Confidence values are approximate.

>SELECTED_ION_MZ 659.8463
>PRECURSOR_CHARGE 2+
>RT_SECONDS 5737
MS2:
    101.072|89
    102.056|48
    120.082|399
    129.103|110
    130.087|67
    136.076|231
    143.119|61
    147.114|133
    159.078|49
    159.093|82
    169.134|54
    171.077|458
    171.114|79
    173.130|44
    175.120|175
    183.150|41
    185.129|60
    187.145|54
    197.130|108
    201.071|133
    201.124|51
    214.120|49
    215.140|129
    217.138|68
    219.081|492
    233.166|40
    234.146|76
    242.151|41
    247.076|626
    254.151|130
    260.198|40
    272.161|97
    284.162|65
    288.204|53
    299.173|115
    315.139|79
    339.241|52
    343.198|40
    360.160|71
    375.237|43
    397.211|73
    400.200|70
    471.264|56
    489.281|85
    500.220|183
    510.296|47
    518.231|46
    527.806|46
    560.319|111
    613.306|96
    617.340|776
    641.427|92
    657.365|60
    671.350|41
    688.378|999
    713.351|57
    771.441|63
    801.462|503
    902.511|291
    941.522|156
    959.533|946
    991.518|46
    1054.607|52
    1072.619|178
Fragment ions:
ion	m/z
y1 +R	175.120
y2 +L	288.204
y3 +S	375.237
y4 +N	489.281
y5 +A	560.319
y6 +G	617.340
y7 +A	688.378
y8 +L	801.462
y9 +T	902.511
y10 +G	959.533
y11 +L	1072.619
b2 +N[Deamidated]M	247.076
b3 +L	360.160
b5 +GT	518.231
y7-NH3	671.350
y10-H2O	941.522
y11-H2O	1054.607
y11-H2O^2	527.806
b5-H2O	500.220
b6-H2O	613.306
a2	219.081
int LG-CO	143.119
int GT	159.078
int LG	171.114
int SL-CO	173.130
int LA	185.129
int TL-CO	187.145
int TL-H2O	197.130
int SL	201.124
int TL	215.140
int LAG	242.151
int LGT-H2O	254.151
int LGT	272.161
int GTLA	343.198
Call: N[Deamidated]MLGTLAGANSLR (secure, 99%)
Elemental formula: C54H95N17O19S
Bonds covered: 11 of 12
From protein: Plakophilin-1 (PKP1, Q13835)
Position in protein: 729-741
Taxon: Homo sapiens

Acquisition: The sample was prepared from Homo sapiens. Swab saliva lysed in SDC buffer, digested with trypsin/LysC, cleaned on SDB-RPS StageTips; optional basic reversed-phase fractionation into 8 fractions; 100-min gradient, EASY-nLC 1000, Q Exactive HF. Conditions of this sample: material: saliva; clinical group: healthy; fraction: 6. The proteins had been digested by trypsin. Which fragmentation method? HCD.